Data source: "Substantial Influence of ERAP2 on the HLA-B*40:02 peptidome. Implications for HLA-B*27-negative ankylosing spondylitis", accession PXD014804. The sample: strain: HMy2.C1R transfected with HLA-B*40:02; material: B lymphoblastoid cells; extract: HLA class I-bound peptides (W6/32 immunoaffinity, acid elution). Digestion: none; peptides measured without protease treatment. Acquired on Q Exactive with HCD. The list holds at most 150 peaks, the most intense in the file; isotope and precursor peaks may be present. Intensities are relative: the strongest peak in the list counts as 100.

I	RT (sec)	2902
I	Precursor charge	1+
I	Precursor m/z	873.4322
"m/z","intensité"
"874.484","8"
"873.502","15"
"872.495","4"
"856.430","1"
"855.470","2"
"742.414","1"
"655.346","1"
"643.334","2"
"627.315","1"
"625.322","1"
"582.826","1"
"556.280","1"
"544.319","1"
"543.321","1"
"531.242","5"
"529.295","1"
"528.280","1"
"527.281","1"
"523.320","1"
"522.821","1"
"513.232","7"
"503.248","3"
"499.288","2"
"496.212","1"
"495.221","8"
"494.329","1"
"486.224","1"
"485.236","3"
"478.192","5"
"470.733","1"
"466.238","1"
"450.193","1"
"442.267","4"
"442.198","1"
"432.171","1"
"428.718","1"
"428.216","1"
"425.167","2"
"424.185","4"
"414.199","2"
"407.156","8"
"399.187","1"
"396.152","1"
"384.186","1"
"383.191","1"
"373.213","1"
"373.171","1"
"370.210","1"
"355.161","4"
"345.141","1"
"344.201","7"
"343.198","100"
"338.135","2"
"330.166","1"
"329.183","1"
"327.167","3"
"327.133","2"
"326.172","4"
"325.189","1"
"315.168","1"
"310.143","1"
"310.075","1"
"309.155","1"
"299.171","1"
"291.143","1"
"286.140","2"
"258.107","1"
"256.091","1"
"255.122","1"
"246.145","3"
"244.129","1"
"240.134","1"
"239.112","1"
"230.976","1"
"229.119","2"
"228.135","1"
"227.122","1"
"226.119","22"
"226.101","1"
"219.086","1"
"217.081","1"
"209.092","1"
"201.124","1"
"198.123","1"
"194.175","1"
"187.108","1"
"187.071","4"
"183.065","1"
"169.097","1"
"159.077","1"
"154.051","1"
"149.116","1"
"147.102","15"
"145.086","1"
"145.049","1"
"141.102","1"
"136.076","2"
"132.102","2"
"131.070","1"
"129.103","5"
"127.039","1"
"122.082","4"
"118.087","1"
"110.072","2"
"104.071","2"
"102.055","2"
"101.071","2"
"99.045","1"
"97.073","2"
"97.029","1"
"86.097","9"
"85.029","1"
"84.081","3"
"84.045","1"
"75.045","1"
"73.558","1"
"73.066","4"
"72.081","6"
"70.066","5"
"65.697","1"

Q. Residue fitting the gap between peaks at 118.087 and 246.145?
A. The step is 128.058; glutamine (Q) has residue mass 128.059 and matches it.

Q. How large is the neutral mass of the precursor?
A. Evaluating 1 × (m/z − 1.00728) gives 872.425 Da.

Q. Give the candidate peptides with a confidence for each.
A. GESASVPQV
P(correct): 99%
Competing matches: none

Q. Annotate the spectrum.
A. y3 (343.198), int PQ (226.119), y3 iso1 (344.201), b6-H2O (513.232), imm(V) (72.081), imm(P) (70.066), b6 (531.242), b2 (187.071), y4 (442.267), a6 (503.248), y2 (246.145), imm(Q) (101.071), imm(E) (102.055), b4-H2O (327.133), y2-H2O (228.135), y3-H2O (325.189), a2 (159.077), int PQ iso1 (227.122), int ES (217.081), int SV (187.108), imm(E-H2O) (84.045), b4 (345.141), int PQ-CO (198.123), b5 (432.171), y1 (118.087), y5 (529.295), int SV-H2O (169.097)

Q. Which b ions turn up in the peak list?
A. b2, b4, b5 and b6.

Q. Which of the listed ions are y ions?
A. y1, y2, y3, y4 and y5.

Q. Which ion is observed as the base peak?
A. The peak at m/z 343.198 comes from y3, that is, the last 3 residues (PQV), charge 1+.

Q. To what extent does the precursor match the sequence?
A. The calculated value is m/z 873.4312, and the resulting error is +1.1 ppm.